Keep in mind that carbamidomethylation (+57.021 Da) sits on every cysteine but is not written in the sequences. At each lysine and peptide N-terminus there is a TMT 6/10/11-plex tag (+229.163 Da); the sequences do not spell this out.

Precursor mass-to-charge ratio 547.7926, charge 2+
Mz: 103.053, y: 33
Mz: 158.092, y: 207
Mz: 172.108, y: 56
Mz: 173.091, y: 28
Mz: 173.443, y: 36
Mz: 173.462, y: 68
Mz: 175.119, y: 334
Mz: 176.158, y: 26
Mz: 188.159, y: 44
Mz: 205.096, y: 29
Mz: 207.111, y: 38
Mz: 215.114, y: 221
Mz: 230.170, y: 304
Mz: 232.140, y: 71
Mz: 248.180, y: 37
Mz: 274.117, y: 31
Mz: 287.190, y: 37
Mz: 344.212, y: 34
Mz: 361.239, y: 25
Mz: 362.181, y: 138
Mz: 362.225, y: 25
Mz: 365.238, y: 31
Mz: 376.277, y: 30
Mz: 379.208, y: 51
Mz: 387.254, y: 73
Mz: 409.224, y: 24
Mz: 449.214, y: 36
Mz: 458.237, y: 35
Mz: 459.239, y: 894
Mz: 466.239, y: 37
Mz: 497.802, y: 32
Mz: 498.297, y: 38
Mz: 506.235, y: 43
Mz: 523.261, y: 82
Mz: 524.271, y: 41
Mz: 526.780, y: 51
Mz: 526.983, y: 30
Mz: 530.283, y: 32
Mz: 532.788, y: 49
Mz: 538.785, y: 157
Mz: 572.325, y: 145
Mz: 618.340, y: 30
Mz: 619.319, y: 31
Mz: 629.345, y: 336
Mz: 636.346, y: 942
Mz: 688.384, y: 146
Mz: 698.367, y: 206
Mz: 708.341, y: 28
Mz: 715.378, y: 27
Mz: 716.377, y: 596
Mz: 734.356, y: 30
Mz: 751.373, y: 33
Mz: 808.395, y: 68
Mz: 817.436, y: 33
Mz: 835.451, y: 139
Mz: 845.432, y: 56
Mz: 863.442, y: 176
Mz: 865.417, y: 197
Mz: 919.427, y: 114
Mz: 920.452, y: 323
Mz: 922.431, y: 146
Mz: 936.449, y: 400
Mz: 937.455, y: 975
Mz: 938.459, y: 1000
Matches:
1. GGDLGSFGR (high)
Modifications: only the fixed ones; Elemental formula: C44[13C]4H76N13[15N]O15; Theoretical neutral mass: 1093.5719 Da; Precursor mass error: -1.2 ppm; Intensity explained: 57%; Bonds covered: 8 of 8; Protein match: Peptidyl-prolyl cis-trans isomerase Pin1 (PIN1, Q9SL42); Protein positions: 75-83; Taxon: Arabidopsis thaliana; Order not fixed by the main ion series: none
Fragment matches:
- 636.346: y6
- 459.239: b3
- 716.377: b6
- 629.345: b5
- 175.119: y1
- 230.170: tag ion
- 215.114: y2-NH3
- 158.092: y1-NH3
- 698.367: b6-H2O
- 863.442: b7
- 538.785: precursor-H2O^2
- 688.384: a6
- 572.325: b4
- 835.451: a7
- 362.181: y3-NH3
- 523.261: y5
- 232.140: y2
- 808.395: y8
- 845.432: b7-H2O
- 379.208: y3
- 506.235: y5-NH3
- 287.190: b1
- 466.239: y4
- 449.214: y4-NH3
- 344.212: b2
- 751.373: y7
- 619.319: y6-NH3
- 618.340: y6-H2O
- 205.096: int(FG)

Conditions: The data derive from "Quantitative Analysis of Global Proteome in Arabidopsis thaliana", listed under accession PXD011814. The sample is from Arabidopsis thaliana. Recorded for this sample: material: seedling. Digestion enzyme: trypsin. Mass spectrometer Q Exactive, fragmentation HCD.